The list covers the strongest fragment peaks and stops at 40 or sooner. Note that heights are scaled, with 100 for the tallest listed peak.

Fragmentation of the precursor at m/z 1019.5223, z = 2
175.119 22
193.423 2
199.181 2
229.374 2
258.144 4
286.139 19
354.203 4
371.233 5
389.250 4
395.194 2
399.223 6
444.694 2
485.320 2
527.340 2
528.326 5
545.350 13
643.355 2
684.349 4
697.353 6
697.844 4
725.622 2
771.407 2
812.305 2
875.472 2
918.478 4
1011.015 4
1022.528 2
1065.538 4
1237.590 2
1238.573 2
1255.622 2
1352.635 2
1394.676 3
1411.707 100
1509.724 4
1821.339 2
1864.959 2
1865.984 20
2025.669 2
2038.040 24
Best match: GDILIDGGNTFFQDTIRR, probability 90%
Modifications: none | Molecular formula: C89H140N26O29 | Calculated mass: 2037.0280 Da | Precursor mass error: +1.0 ppm | From protein: 6-phosphogluconate dehydrogenase, decarboxylating (gnd, A0A0B6AER6) | Position in protein: 95-112 | Measured neutral mass: 2037.030 Da
Ion assignments:
175.119 22 y1
193.423 2 ?
199.181 2 ?
229.374 2 ?
258.144 4 a3
286.139 19 b3
354.203 4 ?
371.233 5 ?
389.250 4 ?
395.194 2 ?
399.223 6 b4
444.694 2 ?
485.320 2 ?
527.340 2 y4-H2O
528.326 5 y4-NH3
545.350 13 y4
643.355 2 y5-NH3
684.349 4 b7
697.353 6 y12-H2O^2+
697.844 4 y12-NH3^2+
725.622 2 ?
771.407 2 y6-NH3
812.305 2 ?
875.472 2 ?
918.478 4 y7-NH3
1011.015 4 p-NH3^2+
1022.528 2 ?
1065.538 4 y8-NH3
1237.590 2 ?
1238.573 2 ?
1255.622 2 ?
1352.635 2 ?
1394.676 3 y12-NH3
1411.707 100 y12
1509.724 4 ?
1821.339 2 ?
1864.959 2 ?
1865.984 20 y16
2025.669 2 ?
2038.040 24 p

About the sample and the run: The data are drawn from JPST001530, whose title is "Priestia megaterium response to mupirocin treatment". The biological source of the sample is Priestia megaterium NBRC 15308 = ATCC 14581. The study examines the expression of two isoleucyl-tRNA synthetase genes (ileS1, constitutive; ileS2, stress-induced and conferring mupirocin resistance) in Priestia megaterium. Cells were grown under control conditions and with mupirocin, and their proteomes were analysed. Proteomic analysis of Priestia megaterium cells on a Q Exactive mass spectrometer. The sample: strain: NBRC 15308 (ATCC 14581). Digest: trypsin. For these measurements the instrument was Q Exactive.